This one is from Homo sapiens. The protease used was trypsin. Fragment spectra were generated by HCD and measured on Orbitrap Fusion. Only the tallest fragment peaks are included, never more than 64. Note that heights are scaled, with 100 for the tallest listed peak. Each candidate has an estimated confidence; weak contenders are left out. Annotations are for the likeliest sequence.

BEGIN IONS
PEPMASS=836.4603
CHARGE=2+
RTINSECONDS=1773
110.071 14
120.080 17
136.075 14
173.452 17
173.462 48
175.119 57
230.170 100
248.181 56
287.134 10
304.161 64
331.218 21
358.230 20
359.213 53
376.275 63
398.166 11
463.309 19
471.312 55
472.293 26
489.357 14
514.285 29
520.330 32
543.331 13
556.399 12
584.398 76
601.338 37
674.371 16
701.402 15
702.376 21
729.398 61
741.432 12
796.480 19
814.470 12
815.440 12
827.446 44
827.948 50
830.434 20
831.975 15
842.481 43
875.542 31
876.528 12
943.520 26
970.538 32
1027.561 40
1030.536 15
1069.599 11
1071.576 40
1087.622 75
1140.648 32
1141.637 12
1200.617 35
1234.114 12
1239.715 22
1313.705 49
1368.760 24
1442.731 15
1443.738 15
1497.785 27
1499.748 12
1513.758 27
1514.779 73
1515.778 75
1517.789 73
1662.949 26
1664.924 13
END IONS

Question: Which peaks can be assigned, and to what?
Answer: 175.119 y1 +R; 304.161 y2 +E; 702.376 y6; 830.434 y7 +Q; 943.520 y8 +L; 1071.576 y9 +Q; 1200.617 y10 +E; 1313.705 y11 +L; 359.213 b1 +[TMT6plex]-E; 472.293 b2 +L; 601.338 b3 +E; 729.398 b4 +Q; 842.481 b5 +L; 970.538 b6 +Q; 1027.561 b7 +G; 1140.648 b8 +L; 1239.715 b9 +V; 1368.760 b10 +E; 1497.785 b11 +E; 287.134 y2-NH3; 331.218 a1; 701.402 a4; 827.446 precursor-H2O++; 827.948 precursor-NH3++; 230.170 whole tag

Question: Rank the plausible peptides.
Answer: [TMT6plex]-ELEQLQGLVEER
How sure: near certain

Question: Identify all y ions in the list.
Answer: y1, y2, y6, y7, y8, y9, y10 and y11.

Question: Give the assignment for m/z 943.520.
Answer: The ion y8 gives the peak at m/z 943.520; it corresponds to the last 8 residues (LQGLVEER), charge 1+.

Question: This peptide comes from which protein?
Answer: Cilia- and flagella-associated protein 119 (CFAP119, A1A4V9), residues 289 to 300.